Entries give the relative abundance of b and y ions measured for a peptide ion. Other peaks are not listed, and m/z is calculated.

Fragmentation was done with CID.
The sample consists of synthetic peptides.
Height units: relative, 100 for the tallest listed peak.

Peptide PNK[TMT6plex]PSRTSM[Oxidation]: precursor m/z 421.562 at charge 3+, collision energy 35
* 166.053 (3) y1
* 212.103 (28) b2
* 253.085 (1) y2
* 285.184 (100) b3(2+)
* 333.710 (4) b4(2+)
* 347.663 (28) y6(2+)
* 377.226 (2) b5(2+)
* 455.277 (2) b6(2+)
* 505.801 (2) b7(2+)
* 510.234 (2) y4
* 526.292 (65) y7(2+)
* 549.317 (12) b8(2+)
* 569.361 (9) b3
* 583.313 (34) y8(2+)
* 597.266 (10) y5
* 694.319 (70) y6

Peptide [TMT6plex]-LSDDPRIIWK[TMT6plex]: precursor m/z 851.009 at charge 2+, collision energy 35
* 343.254 (1) b1
* 376.276 (2) y1
* 521.342 (58) y6(2+)
* 545.313 (9) b3
* 562.355 (3) y2
* 578.856 (1) y7(2+)
* 660.340 (99) b4
* 675.439 (2) y3
* 788.523 (3) y4
* 1041.677 (100) y6
* 1156.704 (5) y7

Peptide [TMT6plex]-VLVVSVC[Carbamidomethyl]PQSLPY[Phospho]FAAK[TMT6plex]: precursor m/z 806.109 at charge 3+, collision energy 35
* 329.239 (2) b1
* 376.276 (16) y1
* 442.323 (1) b2
* 447.313 (10) y2
* 454.728 (5) y5(2+)
* 503.254 (100) y6(2+)
* 518.350 (6) y3
* 541.391 (5) b3
* 559.796 (22) y7(2+)
* 603.312 (7) y8(2+)
* 640.460 (27) b4
* 665.418 (11) y4
* 667.341 (3) y9(2+)
* 715.868 (24) y10(2+)
* 727.492 (5) b5
* 795.883 (7) y11(2+)
* 826.560 (16) b6
* 845.417 (1) y12(2+)
* 888.933 (2) y13(2+)
* 908.448 (6) y5
* 986.591 (50) b7
* 988.002 (25) y15(2+)
* 1005.501 (91) y6
* 1118.585 (5) y7
* 1205.617 (3) y8
* 1211.702 (3) b9
* 1298.734 (5) b10
* 1411.818 (34) b11
* 1430.728 (1) y10

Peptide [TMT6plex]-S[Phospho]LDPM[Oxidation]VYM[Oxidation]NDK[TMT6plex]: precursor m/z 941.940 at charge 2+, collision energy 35
* 376.276 (21) y1
* 397.169 (3) b1
* 491.303 (2) y2
* 605.346 (3) y3
* 625.280 (80) b3
* 629.804 (1) y8(2+)
* 722.332 (1) b4
* 752.381 (6) y4
* 869.368 (5) b5
* 915.444 (12) y5
* 968.436 (5) b6
* 1014.513 (4) y6
* 1131.500 (6) b7
* 1258.601 (100) y8
* 1278.535 (2) b8
* 1373.628 (4) y9
* 1392.578 (1) b9
* 1486.712 (4) y10
* 1507.605 (11) b10

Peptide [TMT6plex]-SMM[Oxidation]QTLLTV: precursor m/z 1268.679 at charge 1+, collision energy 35
* 448.243 (2) b2
* 595.278 (3) b3
* 723.337 (8) b4
* 824.384 (15) b5
* 937.468 (50) b6
* 1050.552 (100) b7
* 1151.600 (67) b8

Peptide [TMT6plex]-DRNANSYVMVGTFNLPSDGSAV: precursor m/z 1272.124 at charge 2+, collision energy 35
* 615.341 (4) b3
* 632.289 (36) y7
* 686.378 (1) b4
* 745.373 (5) y8
* 769.385 (3) b12(2+)
* 800.421 (5) b5
* 859.416 (3) y9
* 887.453 (5) b6
* 899.941 (27) b14(2+)
* 956.483 (22) b15(2+)
* 1005.009 (4) b16(2+)
* 1006.484 (5) y10
* 1048.525 (7) b17(2+)
* 1050.517 (12) b7
* 1100.029 (1) y21(2+)
* 1106.039 (100) b18(2+)
* 1107.532 (14) y11
* 1134.549 (1) b19(2+)
* 1149.585 (23) b8
* 1164.553 (15) y12
* 1178.065 (11) b20(2+)
* 1213.584 (15) b21(2+)
* 1280.625 (8) b9
* 1379.694 (42) b10
* 1394.662 (1) y14
* 1436.715 (7) b11
* 1493.730 (3) y15
* 1537.763 (5) b12
* 1656.794 (3) y16
* 1684.831 (5) b13
* 1798.874 (7) b14
* 1911.958 (27) b15

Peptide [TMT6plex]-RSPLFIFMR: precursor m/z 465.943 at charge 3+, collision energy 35
* 175.119 (34) y1
* 193.639 (31) b1(2+)
* 227.118 (2) y3(2+)
* 237.155 (22) b2(2+)
* 283.660 (3) y4(2+)
* 285.682 (4) b3(2+)
* 306.159 (14) y2
* 342.224 (20) b4(2+)
* 357.194 (3) y5(2+)
* 386.271 (7) b1
* 413.736 (3) y6(2+)
* 415.758 (42) b5(2+)
* 453.228 (77) y3
* 472.300 (55) b6(2+)
* 473.303 (14) b2
* 505.778 (2) y8(2+)
* 545.834 (100) b7(2+)
* 566.312 (66) y4
* 570.356 (4) b3
* 611.354 (71) b8(2+)
* 683.440 (8) b4
* 713.380 (67) y5
* 826.464 (4) y6
* 830.509 (12) b5
* 923.517 (27) y7
* 943.593 (9) b6
* 1010.549 (4) y8
* 1090.661 (6) b7

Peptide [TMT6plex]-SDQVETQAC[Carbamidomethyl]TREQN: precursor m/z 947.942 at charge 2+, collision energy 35
* 432.229 (47) b2
* 560.288 (21) b3
* 618.767 (5) y10(2+)
* 659.356 (16) b4
* 732.331 (11) y12(2+)
* 753.364 (11) b11(2+)
* 788.399 (100) b5
* 789.844 (32) y13(2+)
* 807.341 (42) y6
* 817.886 (26) b12(2+)
* 878.378 (68) y7
* 1017.505 (16) b7
* 1088.542 (21) b8
* 1107.485 (32) y9
* 1236.527 (11) y10
* 1335.596 (11) y11
* 1349.620 (11) b10
* 1463.654 (11) y12
* 1578.681 (5) y13

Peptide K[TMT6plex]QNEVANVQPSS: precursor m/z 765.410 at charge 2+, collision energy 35
* 290.135 (40) y3
* 418.193 (17) y4
* 486.324 (3) b2
* 507.283 (3) b7(2+)
* 517.262 (2) y5
* 556.817 (33) b8(2+)
* 600.367 (2) b3
* 620.846 (50) b9(2+)
* 631.305 (6) y6
* 669.372 (9) b10(2+)
* 702.342 (16) y7
* 712.888 (37) b11(2+)
* 729.409 (6) b4
* 801.410 (2) y8
* 828.478 (16) b5
* 899.515 (16) b6
* 930.453 (1) y9
* 1013.558 (7) b7
* 1044.496 (1) y10
* 1112.626 (56) b8
* 1240.685 (100) b9

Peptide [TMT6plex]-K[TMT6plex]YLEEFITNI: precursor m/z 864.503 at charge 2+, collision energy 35
* 347.193 (1) y3
* 561.334 (16) b5(2+)
* 587.428 (2) b1
* 634.868 (46) b6(2+)
* 691.410 (59) b7(2+)
* 741.934 (39) b8(2+)
* 750.491 (3) b2
* 798.956 (100) b9(2+)
* 992.618 (4) b4
* 1121.661 (5) b5
* 1268.729 (6) b6
* 1381.813 (9) b7
* 1482.861 (2) b8

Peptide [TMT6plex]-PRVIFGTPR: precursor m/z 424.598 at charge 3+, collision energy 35
* 175.119 (48) y1
* 187.113 (1) y3(2+)
* 242.166 (82) b2(2+)
* 272.172 (21) y2
* 289.158 (8) y5(2+)
* 291.700 (19) b3(2+)
* 327.223 (6) b1
* 345.700 (7) y6(2+)
* 348.242 (32) b4(2+)
* 373.219 (11) y3
* 395.235 (6) y7(2+)
* 430.241 (39) y4
* 450.287 (31) b6(2+)
* 473.285 (2) y8(2+)
* 483.324 (11) b2
* 500.811 (80) b7(2+)
* 549.337 (90) b8(2+)
* 577.309 (100) y5
* 582.393 (2) b3
* 690.393 (20) y6
* 695.477 (3) b4
* 789.462 (17) y7
* 842.545 (2) b5
* 899.566 (3) b6
* 1000.614 (3) b7

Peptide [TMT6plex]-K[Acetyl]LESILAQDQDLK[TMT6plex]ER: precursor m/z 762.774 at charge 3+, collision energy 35
* 304.162 (2) y2
* 331.213 (3) y3(2+)
* 387.755 (52) y4(2+)
* 400.276 (24) b1
* 421.763 (3) b5(2+)
* 445.269 (5) y5(2+)
* 478.305 (3) b6(2+)
* 509.298 (100) y6(2+)
* 513.360 (13) b2
* 566.812 (9) y7(2+)
* 630.841 (4) y8(2+)
* 642.402 (20) b3
* 661.419 (4) y3
* 666.359 (14) y9(2+)
* 699.396 (2) b10(2+)
* 722.901 (13) y10(2+)
* 729.434 (16) b4
* 774.503 (11) y4
* 822.960 (25) y12(2+)
* 842.518 (26) b5
* 887.481 (15) y13(2+)
* 889.530 (6) y5
* 944.023 (39) y14(2+)
* 955.603 (19) b6
* 1017.589 (7) y6
* 1026.640 (11) b7
* 1056.601 (54) b14(2+)
* 1132.616 (6) y7
* 1154.698 (4) b8
* 1260.675 (2) y8
* 1269.725 (23) b9
* 1331.712 (4) y9
* 1444.796 (2) y10
* 1512.811 (7) b11

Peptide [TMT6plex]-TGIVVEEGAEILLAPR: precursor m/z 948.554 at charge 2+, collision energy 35
* 272.172 (3) y2
* 331.218 (21) b1
* 343.209 (17) y3
* 388.239 (34) b2
* 441.774 (6) y8(2+)
* 456.293 (18) y4
* 470.285 (4) y9(2+)
* 501.323 (79) b3
* 534.806 (3) y10(2+)
* 569.377 (18) y5
* 599.327 (10) y11(2+)
* 600.392 (86) b4
* 648.862 (6) y12(2+)
* 682.461 (50) y6
* 698.396 (8) y13(2+)
* 699.460 (57) b5
* 754.938 (5) y14(2+)
* 783.448 (8) y15(2+)
* 811.504 (10) y7
* 828.503 (70) b6
* 882.541 (16) y8
* 957.545 (28) b7
* 1014.567 (14) b8
* 1068.605 (65) y10
* 1085.604 (21) b9
* 1197.647 (85) y11
* 1214.647 (51) b10
* 1296.716 (100) y12
* 1327.731 (24) b11
* 1395.784 (85) y13
* 1440.815 (17) b12
* 1508.868 (13) y14
* 1553.899 (22) b13
* 1565.890 (32) y15
* 1624.936 (12) b14
* 1721.989 (12) b15